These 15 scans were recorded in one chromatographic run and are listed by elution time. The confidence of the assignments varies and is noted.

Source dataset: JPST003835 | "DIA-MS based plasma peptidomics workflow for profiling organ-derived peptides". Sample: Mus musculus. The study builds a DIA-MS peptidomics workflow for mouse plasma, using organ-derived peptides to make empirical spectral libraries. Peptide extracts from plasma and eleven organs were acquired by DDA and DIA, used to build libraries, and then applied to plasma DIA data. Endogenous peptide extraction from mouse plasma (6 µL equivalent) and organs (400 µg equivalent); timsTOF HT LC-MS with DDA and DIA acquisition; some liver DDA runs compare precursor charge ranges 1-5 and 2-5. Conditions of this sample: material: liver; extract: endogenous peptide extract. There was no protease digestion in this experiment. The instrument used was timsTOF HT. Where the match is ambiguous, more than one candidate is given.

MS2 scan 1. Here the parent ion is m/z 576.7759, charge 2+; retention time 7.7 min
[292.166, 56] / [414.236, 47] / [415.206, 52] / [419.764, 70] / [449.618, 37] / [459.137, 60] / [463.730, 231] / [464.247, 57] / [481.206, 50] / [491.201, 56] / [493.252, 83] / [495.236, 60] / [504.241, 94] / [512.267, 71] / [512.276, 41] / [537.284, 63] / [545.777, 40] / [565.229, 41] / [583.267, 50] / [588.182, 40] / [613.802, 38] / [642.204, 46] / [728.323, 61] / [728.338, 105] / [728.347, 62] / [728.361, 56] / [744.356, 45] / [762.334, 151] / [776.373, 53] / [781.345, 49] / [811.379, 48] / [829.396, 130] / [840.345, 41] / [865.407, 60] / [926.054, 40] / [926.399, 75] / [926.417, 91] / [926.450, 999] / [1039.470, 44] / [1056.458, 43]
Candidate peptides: {"PEPTDTTTYK": "90%"}
Formula: C50H77N11O20
Precursor mass error: +2.3 ppm
Matched intensity: 46%
Marked peaks: 926.450 is y8; 463.730 is y8²⁺; 829.396 is y7; 728.347 is y6; 292.166 is y2-H2O; 415.206 is y7²⁺; 811.379 is y7-H2O; 512.276 is y4

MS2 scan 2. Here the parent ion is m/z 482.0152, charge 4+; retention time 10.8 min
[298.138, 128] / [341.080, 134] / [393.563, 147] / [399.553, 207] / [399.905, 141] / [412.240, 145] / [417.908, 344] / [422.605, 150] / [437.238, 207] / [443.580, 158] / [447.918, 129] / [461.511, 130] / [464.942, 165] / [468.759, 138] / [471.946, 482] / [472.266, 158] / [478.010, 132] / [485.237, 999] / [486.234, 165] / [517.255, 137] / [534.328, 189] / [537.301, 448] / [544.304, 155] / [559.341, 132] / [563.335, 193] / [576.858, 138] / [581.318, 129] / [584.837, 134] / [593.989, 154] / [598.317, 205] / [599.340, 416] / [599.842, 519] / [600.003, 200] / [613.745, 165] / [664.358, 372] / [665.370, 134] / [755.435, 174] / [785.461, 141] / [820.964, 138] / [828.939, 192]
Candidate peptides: {"(ac)-SSVKRNPKKEMISELH": "90%"}
Formula: C82H141N25O26S
Precursor mass error: +6.0 ppm
Matched intensity: 34%
Marked peaks: 485.237 is y4; 537.301 is y13³⁺; 599.340 is y15³⁺; 664.358 is b11²⁺; 598.317 is y5; 828.939 is b14²⁺; 534.328 is b9²⁺; 298.138 is b3-H2O

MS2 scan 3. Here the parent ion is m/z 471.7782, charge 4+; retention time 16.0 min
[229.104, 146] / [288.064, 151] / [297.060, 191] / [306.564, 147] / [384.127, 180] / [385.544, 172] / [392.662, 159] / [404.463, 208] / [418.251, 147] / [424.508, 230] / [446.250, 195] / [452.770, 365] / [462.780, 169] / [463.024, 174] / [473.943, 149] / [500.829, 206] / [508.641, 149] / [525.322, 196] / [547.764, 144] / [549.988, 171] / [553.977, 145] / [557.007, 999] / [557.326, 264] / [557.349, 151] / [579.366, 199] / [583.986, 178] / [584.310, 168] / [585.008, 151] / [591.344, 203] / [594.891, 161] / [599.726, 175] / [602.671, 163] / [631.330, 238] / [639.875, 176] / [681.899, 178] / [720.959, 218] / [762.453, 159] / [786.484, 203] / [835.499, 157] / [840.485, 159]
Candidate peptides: {"NTPMVRINKISKNAGLK": "60%"}
Marked peaks: 557.007 is y15³⁺; 720.959 is y13²⁺; 786.484 is y14²⁺

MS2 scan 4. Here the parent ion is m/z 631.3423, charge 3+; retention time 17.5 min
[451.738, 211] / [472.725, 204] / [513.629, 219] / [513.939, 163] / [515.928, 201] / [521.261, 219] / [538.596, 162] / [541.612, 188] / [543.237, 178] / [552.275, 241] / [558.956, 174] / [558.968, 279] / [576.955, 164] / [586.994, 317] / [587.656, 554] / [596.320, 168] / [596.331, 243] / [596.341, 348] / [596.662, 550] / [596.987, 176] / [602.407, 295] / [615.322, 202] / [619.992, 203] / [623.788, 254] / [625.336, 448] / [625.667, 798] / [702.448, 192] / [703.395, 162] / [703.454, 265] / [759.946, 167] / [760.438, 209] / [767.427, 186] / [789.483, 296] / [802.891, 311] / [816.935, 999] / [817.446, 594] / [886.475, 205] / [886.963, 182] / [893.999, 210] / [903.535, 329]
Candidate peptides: {"MKNNQSKSANSTLRLLS": "90%"}
Formula: C77H138N26O27S
Precursor mass error: +5.6 ppm
Matched intensity: 31%
Marked peaks: 816.935 is y15²⁺; 625.667 is precursor-NH3³⁺; 625.336 is precursor-H2O³⁺; 903.535 is y8; 789.483 is y7; 552.275 is b10²⁺; 893.999 is b16²⁺; 702.448 is y6

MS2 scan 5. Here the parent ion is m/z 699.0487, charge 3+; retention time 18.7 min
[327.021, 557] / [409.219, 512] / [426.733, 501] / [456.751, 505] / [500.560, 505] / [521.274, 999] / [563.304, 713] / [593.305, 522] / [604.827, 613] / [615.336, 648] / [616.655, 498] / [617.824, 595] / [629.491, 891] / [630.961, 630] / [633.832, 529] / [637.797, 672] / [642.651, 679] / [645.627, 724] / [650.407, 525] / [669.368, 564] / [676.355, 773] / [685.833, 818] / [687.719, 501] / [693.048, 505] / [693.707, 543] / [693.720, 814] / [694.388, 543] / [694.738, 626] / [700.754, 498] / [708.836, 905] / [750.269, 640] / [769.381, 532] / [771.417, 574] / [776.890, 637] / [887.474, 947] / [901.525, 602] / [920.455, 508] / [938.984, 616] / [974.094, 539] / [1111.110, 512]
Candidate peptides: {"ATGGNRTKTPGPGAQSALRALA": "60%"}
Marked peaks: 521.274 is b11²⁺; 887.474 is b9; 776.890 is b17²⁺; 769.381 is b8-NH3; 633.832 is b14²⁺; 693.048 is precursor-H2O³⁺

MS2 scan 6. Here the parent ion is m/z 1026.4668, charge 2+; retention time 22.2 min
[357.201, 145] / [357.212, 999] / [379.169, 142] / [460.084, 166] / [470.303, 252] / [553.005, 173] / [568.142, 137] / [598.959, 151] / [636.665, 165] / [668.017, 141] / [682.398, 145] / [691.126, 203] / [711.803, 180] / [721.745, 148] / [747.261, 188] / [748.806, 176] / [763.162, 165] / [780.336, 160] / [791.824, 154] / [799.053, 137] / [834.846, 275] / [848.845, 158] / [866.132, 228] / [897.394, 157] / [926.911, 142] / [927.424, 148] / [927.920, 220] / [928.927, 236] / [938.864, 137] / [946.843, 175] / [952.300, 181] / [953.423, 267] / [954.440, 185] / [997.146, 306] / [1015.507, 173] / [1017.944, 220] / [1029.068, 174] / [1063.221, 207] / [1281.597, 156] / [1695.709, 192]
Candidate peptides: {"AQPADREEEDDDPNLPIQ": "90%"}
Formula: C84H130N24O36
Precursor mass error: +5.4 ppm
Matched intensity: 30%
Marked peaks: 357.212 is y3; 953.423 is b17²⁺; 470.303 is y4; 1017.944 is precursor-NH3²⁺; 1695.709 is b15; 897.394 is b8; 791.824 is b14²⁺; 926.911 is y16²⁺

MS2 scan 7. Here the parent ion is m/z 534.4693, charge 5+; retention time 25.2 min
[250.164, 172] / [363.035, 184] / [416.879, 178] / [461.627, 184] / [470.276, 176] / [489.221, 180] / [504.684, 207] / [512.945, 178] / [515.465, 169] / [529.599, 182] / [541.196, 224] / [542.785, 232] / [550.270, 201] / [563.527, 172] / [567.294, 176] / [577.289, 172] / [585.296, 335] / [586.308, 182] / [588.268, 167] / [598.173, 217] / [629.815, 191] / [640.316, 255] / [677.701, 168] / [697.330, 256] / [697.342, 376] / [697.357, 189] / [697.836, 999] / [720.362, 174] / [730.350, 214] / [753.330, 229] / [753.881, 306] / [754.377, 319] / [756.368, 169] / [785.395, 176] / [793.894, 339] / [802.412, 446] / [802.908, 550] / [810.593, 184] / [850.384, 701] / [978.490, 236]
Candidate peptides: {"EKQAQYLGM(ox)PINGPFKPDHYRY": "90%"}
Formula: C122H178N32O34S
Precursor mass error: +7.4 ppm
Matched intensity: 47%
Marked peaks: 850.384 is y6; 802.908 is y13²⁺ M+1; 802.412 is y13²⁺; 697.342 is y11²⁺; 793.894 is y13-NH3²⁺; 585.296 is b5; 754.377 is y12²⁺ M+1; 753.881 is y12²⁺; 640.316 is y10²⁺; 978.490 is y7; 753.330 is y5; 730.350 is b6-H2O; 629.815 is b11-NH3²⁺; 470.276 is internal PFKP; 567.294 is b5-H2O

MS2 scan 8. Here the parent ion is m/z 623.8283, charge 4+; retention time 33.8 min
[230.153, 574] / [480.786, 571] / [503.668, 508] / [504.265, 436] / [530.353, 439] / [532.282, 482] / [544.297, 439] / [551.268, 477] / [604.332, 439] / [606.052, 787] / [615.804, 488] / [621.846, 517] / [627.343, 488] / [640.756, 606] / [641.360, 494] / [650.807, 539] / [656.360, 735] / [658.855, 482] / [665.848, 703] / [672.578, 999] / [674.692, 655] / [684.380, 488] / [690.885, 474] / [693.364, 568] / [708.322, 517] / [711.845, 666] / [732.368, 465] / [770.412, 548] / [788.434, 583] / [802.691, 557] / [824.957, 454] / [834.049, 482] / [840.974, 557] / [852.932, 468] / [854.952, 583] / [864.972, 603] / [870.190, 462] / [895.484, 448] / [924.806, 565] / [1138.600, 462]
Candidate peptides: {"ASKTPVGFIGLGNMGNPMAKNLM(ox)K": "20%", "ASKTPVGFIGLGNMGNPM(ox)AKNLMK": "20%", "ASKTPVGFIGLGNM(ox)GNPMAKNLMK": "15%"}
Marked peaks for the leading candidate: 788.434 is b8; 770.412 is b8-H2O; 621.846 is b13²⁺; 641.360 is b7; 852.932 is y16²⁺

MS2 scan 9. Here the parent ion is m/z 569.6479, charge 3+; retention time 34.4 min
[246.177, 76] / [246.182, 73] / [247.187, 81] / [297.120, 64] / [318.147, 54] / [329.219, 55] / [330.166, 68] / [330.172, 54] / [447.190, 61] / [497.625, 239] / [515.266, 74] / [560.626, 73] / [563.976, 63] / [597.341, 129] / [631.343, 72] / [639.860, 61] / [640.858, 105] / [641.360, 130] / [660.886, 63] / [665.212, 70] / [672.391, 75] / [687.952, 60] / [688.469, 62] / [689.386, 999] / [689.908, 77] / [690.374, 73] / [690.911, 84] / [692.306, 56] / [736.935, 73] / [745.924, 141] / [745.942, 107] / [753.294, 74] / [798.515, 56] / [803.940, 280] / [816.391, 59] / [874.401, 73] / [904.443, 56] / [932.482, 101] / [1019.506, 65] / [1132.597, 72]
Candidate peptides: {"TDLPSTFEEKSIIKV": "90%"}
Formula: C77H127N17O26
Precursor mass error: +4.7 ppm
Matched intensity: 42%
Marked peaks: 689.386 is y12²⁺; 745.924 is y13²⁺; 641.360 is y11²⁺ M+1; 597.341 is y10²⁺; 640.858 is y11²⁺; 246.182 is y2; 330.166 is b3; 563.976 is precursor-NH3³⁺; 798.515 is y7-H2O; 329.219 is internal KSI

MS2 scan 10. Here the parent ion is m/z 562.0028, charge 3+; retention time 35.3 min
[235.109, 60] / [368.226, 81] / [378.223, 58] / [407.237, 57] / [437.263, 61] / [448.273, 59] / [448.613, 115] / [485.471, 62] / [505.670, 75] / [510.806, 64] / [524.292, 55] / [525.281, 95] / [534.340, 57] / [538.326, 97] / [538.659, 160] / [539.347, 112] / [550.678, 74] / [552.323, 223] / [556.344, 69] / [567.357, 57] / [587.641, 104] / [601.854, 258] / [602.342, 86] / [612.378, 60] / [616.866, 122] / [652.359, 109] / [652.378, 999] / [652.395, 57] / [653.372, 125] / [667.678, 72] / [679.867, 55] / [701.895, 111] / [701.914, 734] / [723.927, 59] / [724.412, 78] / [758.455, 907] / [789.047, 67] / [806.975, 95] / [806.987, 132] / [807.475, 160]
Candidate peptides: {"APLVTVVSSPRARLFA": "90%"}
Formula: C77H130N22O20
Precursor mass error: +2.0 ppm
Matched intensity: 61%
Marked peaks: 652.378 is y12²⁺; 758.455 is y14²⁺; 701.914 is y13²⁺; 601.854 is y11²⁺; 552.323 is y10²⁺; 538.659 is y15³⁺ M+1; 807.475 is y15²⁺ M+1; 538.326 is y15³⁺; 806.975 is y15²⁺; 407.237 is y7-NH3²⁺

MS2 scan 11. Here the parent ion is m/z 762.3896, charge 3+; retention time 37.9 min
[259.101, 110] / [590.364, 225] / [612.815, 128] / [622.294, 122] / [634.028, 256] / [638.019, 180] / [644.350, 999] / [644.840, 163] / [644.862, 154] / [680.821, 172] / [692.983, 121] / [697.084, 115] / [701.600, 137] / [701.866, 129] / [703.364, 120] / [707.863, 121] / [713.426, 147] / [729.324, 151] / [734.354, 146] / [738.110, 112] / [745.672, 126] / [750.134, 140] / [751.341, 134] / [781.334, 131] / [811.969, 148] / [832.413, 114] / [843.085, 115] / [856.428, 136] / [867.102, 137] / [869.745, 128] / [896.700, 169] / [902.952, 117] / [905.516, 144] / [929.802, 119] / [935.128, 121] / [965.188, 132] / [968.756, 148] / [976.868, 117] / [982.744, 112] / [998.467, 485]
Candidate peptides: {"FPTFKFDDPKFEVIDKPQS": "60%"}
Marked peaks: 644.350 is y11²⁺; 998.467 is b8; 856.428 is b14²⁺; 701.866 is y12²⁺

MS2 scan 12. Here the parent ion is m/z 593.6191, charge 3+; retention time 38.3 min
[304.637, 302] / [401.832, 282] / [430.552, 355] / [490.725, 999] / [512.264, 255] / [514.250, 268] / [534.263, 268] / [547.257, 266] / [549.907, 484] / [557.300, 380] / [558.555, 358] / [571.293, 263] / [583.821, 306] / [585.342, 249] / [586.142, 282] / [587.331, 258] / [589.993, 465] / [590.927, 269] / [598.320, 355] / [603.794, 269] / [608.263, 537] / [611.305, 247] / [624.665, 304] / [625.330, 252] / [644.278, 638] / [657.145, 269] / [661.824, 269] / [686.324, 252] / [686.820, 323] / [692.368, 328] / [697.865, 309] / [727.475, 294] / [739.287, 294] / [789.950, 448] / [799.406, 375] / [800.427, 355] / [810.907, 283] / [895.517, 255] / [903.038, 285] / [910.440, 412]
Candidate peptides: {"HAFHDMIQLMNTAHL": "90%"}
Formula: C78H119N23O21S2
Precursor mass error: -2.1 ppm
Matched intensity: 27%
Marked peaks: 490.725 is b8²⁺; 608.263 is b5; 910.440 is y8-NH3; 799.406 is y7; 304.637 is b5²⁺; 739.287 is b6; 547.257 is b9²⁺; 512.264 is y9-NH3²⁺; 686.324 is y6

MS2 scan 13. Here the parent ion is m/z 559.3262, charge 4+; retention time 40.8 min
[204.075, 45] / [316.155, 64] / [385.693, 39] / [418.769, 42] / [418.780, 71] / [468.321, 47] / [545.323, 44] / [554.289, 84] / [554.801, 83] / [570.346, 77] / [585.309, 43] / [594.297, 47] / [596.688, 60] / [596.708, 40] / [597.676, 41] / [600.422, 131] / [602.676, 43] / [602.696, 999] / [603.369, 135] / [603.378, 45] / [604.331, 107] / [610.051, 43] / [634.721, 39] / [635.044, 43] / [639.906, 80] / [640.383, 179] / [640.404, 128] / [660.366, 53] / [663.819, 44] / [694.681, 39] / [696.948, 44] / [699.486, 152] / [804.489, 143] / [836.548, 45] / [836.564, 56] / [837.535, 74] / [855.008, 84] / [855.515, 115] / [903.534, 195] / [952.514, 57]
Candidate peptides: {"SDIIPTDTIKNTVHVLAKLR": "90%"}
Formula: C99H172N28O30
Precursor mass error: -1.7 ppm
Matched intensity: 60%
Marked peaks: 602.696 is y16³⁺; 903.534 is y16²⁺; 640.383 is y17³⁺; 699.486 is y6; 804.489 is y14²⁺; 600.422 is y5; 855.515 is y15²⁺ M+1; 855.008 is y15²⁺; 639.906 is y11²⁺; 570.346 is y15³⁺; 418.780 is y7²⁺; 316.155 is b3; 836.548 is y7

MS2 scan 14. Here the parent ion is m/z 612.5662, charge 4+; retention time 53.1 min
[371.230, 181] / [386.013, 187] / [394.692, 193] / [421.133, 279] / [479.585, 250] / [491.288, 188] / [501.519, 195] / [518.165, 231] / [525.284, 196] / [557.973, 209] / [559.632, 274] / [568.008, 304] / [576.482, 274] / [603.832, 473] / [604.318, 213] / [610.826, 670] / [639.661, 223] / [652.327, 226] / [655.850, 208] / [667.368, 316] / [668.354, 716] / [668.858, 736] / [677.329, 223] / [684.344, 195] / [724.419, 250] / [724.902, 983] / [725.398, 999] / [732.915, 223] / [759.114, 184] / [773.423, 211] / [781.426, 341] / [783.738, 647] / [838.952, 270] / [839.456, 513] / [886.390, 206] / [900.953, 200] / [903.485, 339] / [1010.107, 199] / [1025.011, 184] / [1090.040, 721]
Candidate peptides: {"VGLEDEQDLLEDLDRALKAAHP": "90%"}
Formula: C105H171N29O38
Precursor mass error: +0.7 ppm
Matched intensity: 42%
Marked peaks: 725.398 is y13²⁺ M+1; 724.902 is y13²⁺; 668.858 is y12²⁺ M+1; 668.354 is y12²⁺; 839.456 is y15²⁺ M+1; 603.832 is y11²⁺; 781.426 is y14²⁺; 559.632 is y15³⁺; 838.952 is y15²⁺; 886.390 is b8; 1025.011 is y18²⁺

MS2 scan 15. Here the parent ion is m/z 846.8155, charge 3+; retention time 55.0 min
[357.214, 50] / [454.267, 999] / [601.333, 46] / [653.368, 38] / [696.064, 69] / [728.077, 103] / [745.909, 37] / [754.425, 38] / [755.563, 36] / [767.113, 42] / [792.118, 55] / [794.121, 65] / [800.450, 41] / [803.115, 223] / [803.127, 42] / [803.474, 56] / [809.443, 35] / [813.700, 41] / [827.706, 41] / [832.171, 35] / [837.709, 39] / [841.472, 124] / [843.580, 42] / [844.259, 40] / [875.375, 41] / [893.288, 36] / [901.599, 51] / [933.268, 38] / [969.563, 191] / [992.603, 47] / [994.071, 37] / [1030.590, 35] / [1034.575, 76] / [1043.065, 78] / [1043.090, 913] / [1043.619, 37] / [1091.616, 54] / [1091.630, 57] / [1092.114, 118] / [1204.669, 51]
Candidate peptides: {"VAQDTKNILEKILRDSIFPPQI": "60%"}
Marked peaks: 454.267 is y4; 1043.090 is b18²⁺; 969.563 is b17²⁺; 1092.114 is b19²⁺ M+1; 1034.575 is b18-NH3²⁺; 803.474 is b14-NH3²⁺; 1091.616 is b19²⁺; 357.214 is y3; 601.333 is y5